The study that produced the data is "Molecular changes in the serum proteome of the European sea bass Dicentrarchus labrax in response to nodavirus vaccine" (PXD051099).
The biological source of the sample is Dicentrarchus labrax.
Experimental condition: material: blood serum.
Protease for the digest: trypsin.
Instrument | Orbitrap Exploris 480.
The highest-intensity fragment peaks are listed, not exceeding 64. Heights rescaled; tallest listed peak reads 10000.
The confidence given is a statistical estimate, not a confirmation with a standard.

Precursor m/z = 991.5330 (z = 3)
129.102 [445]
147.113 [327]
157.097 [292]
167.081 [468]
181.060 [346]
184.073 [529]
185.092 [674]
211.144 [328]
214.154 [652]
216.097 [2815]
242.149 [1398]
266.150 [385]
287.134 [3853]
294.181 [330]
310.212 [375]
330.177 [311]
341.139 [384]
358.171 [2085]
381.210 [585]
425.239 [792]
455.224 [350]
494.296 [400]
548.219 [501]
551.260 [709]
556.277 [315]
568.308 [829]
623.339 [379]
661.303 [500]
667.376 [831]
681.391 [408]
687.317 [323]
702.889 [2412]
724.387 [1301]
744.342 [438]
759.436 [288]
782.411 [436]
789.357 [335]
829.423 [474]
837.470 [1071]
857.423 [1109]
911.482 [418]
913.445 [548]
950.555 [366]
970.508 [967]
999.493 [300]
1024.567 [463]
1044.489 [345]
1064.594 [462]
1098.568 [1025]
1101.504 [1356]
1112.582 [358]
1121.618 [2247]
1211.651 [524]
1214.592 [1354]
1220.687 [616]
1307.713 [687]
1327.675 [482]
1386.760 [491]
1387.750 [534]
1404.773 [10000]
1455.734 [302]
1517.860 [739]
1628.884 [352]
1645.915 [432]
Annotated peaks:
y1-H2O	129.102
y1	147.113
internal-VG	157.097
internal-PS-H2O	167.081
internal-PS	185.092
internal-PL	211.144
internal-IQ-CO	214.154
b2	216.097
internal-IQ	242.149
b3	287.134
y2	294.181
internal-PLV	310.212
a4	330.177
b4	358.171
y3	381.210
internal-PLVD	425.239
b5	455.224
y4	494.296
internal-PLVDM	556.277
b6	568.308
y5	623.339
b7	667.376
internal-PLVDMM	687.317
y13²⁺	702.889
y6	724.387
y14²⁺	759.436
b8	782.411
y7	837.470
b9	913.445
y8	950.555
b10	1044.489
y9	1064.594
b11	1101.504
y10	1121.618
b12	1214.592
y11	1220.687
y12	1307.713
b13	1327.675
y13-H2O	1386.760
y13-NH3	1387.750
y13	1404.773
b14	1455.734
y14	1517.860
y15-NH3	1628.884
y15	1645.915
Likeliest peptide: SQAAPLVDMMGLIQIPSVGNLITELSFK
How sure: secure
Elemental formula: C133H222N32O40S2
Calculated monoisotopic mass: 2971.5763 Da
Precursor mass error: +0.3 ppm
Matched intensity: 82%
Cleavages seen: 26 of 27
From protein: Vitellogenin domain-containing protein (apobb.1, A0A8C4GX89)
Residues: 3002-3029
Protein's organism: Dicentrarchus labrax
Order not fixed by the main ion series: S1-Q2